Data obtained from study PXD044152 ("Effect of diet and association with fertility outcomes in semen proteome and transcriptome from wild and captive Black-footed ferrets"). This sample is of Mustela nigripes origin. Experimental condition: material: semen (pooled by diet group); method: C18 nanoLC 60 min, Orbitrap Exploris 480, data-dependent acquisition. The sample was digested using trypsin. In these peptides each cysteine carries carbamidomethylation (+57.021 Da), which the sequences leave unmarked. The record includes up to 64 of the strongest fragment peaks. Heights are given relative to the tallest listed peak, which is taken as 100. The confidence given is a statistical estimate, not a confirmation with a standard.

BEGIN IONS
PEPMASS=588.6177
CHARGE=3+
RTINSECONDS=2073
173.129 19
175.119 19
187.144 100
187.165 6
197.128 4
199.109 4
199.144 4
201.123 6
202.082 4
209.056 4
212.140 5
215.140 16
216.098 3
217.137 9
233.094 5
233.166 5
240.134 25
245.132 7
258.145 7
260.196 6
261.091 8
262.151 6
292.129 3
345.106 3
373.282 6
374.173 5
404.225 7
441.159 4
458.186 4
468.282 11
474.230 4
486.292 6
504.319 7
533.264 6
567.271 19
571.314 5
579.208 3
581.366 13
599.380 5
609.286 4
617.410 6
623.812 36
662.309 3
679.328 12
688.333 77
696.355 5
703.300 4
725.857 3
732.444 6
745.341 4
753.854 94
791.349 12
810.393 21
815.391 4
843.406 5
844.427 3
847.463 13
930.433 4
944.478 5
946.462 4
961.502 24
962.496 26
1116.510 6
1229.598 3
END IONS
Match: GSLMELWREEETQR - 99%
Mods: none
Molecular formula: C74H118N22O26S
Calculated mass: 1762.8308 Da
Precursor error: +0.2 ppm
Intensity explained: 55%
Protein match: Testis-expressed protein 101 isoform X1 (TEX101, A0A8U0N4J1)
Residues: 118-131
Order not fixed by the main ion series: G1-S2, T12-Q13
Assignments: int SL-28 (173.129), y1 (175.119), int SL (201.123), int LM-28 (217.137), int ME-28 (233.094), b3-18 (240.134), int LM (245.132), b3 (258.145), int ME (261.091), int LME (374.173), y3 (404.225), y7(2+) (474.230), y4 (533.264), y8(2+) (567.271), y9(2+) (623.812), y5 (662.309), y10-18(2+) (679.328), y10(2+) (688.333), y11-17(2+) (745.341), y11(2+) (753.854), y6 (791.349), y12(2+) (810.393), y7-17 (930.433), y8-17 (1116.510), y9-17 (1229.598)